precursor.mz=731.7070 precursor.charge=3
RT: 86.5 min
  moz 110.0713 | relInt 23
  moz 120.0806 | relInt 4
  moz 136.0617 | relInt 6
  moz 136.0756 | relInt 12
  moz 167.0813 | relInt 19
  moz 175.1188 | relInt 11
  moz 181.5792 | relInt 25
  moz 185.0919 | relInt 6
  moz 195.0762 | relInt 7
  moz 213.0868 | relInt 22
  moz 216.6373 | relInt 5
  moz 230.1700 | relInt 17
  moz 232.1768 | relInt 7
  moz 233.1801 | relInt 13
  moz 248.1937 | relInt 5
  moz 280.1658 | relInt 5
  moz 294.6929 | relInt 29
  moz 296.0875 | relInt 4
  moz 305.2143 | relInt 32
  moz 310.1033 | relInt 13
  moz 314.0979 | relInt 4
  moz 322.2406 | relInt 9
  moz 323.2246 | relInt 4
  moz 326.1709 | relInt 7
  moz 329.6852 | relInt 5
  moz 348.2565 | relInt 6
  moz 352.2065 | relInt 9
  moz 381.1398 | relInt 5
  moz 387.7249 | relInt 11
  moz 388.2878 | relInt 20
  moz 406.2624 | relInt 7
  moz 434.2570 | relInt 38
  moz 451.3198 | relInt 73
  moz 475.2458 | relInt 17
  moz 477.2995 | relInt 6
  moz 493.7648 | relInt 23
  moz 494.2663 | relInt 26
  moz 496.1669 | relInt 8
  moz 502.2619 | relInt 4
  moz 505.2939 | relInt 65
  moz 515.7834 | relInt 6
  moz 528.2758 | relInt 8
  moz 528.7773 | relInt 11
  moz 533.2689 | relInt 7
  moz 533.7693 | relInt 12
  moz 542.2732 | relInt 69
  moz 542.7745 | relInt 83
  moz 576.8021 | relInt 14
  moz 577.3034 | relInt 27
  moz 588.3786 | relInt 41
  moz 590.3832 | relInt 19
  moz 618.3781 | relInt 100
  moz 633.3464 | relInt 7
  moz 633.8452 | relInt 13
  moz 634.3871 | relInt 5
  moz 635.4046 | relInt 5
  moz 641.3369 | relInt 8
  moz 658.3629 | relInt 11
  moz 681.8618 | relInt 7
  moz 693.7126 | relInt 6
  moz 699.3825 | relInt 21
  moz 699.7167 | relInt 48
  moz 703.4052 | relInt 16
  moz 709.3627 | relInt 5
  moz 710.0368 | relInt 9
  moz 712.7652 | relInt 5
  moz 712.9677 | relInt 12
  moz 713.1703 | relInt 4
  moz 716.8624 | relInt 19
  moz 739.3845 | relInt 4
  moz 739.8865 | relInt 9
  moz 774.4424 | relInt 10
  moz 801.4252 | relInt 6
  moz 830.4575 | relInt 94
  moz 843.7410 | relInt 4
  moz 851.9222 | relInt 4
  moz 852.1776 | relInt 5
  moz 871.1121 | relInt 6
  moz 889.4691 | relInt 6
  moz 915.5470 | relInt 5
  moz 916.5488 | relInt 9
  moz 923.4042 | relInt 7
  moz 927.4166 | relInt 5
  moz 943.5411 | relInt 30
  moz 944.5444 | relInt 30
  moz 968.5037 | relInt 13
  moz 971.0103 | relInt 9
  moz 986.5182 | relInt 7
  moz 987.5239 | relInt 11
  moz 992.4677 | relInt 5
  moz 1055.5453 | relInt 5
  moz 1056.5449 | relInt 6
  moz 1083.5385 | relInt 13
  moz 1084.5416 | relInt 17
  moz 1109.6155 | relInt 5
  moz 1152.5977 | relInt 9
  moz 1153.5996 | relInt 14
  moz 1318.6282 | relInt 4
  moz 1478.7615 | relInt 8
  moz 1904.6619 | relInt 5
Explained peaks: y1+ 451.3198, y2+ 588.3786, y2++ 294.6929, y3+ 703.4052, y3++ 352.2065, y4+ 774.4424, y4++ 387.7249, y5+ 889.4691, y6+ 986.5182, y6++ 493.7648, b1+ 434.2570, b2+ 505.2939, b3+ 618.3781, b5+ 830.4575, b6+ 943.5411, y6-H2O+ 968.5037, y7-H3PO4+ 1055.5453, y7-H3PO4++ 528.2758, y8-H3PO4+ 1152.5977, y8-H3PO4++ 576.8021, y9-H3PO4++ 633.3464, y11-H3PO4++ 739.3845, b8-H3PO4+ 1109.6155, a1+ 406.2624, a2+ 477.2995, a3+ 590.3832, a6+ 915.5470, internal PD-CO 185.0919, internal PD 213.0868, internal LPD 326.1709, immonium H 110.0713, whole tag 305.2143, y6++ isotope 494.2663, b6+ isotope 944.5444, y7-H3PO4+ isotope 1056.5449
Candidate sequences:
1. (tmtpro)-EALPDLPS(ph)PDADHK(tmtpro) [99%]
PTMs: a TMTpro tag on the N-terminus, phosphorylation on S8 and a TMTpro tag on K14; Molecular formula: C81[13C]14H152N19[15N]4O33P; Calculated monoisotopic mass: 2192.1012 Da; Precursor error: -0.9 ppm; Intensity explained: 51%; Bonds covered: 11 of 13; Taxon: Mus musculus; Stretches of unproven order: P4-D5, P7-S8

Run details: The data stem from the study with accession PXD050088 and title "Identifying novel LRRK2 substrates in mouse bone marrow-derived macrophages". Sample species: Mus musculus. The peptides come from proteins digested with trypsin. The instrument in this experiment was Orbitrap Eclipse; ions were fragmented by HCD.